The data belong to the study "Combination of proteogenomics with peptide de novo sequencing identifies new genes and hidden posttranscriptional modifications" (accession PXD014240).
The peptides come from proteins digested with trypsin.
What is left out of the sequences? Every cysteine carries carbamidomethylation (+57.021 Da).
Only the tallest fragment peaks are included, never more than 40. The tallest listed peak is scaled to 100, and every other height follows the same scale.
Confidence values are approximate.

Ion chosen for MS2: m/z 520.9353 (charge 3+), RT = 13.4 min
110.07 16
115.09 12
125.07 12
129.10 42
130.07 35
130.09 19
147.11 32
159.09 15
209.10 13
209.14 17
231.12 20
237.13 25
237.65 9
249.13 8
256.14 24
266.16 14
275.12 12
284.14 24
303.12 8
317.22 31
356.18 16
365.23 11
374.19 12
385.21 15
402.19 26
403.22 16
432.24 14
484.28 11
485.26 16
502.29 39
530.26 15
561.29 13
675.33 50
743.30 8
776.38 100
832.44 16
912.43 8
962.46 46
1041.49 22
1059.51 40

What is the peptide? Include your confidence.
* KHHVPWTNEDGLK (99%)

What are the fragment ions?
147.11 = y_1 +K | 317.22 = y_3 +GL | 432.24 = y_4 +D | 561.29 = y_5 +E | 675.33 = y_6 +N | 776.38 = y_7 +T | 962.46 = y_8 +W | 1059.51 = y_9 +P | 530.26 = y_9(2+) | 266.16 = b_2 +KH | 403.22 = b_3 +H | 502.29 = b_4 +V | 129.10 = y_1-H2O | 130.09 = y_1-NH3 | 249.13 = b_2-NH3 | 125.07 = b_2-NH3(2+) | 385.21 = b_3-H2O | 484.28 = b_4-H2O | 485.26 = b_4-NH3 | 209.14 = internal HV-CO | 237.13 = internal HV | 256.14 = internal PW-CO | 275.12 = internal HH | 284.14 = internal PW | 374.19 = internal HHV | 743.30 = internal PWTNED | 159.09 = immonium W

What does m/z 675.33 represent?
The peak at m/z 675.33 is the ion y_6, which here means the last 6 residues (NEDGLK), charge 1+.

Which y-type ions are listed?
y1, y3, y4, y5, y6, y7, y8 and y9.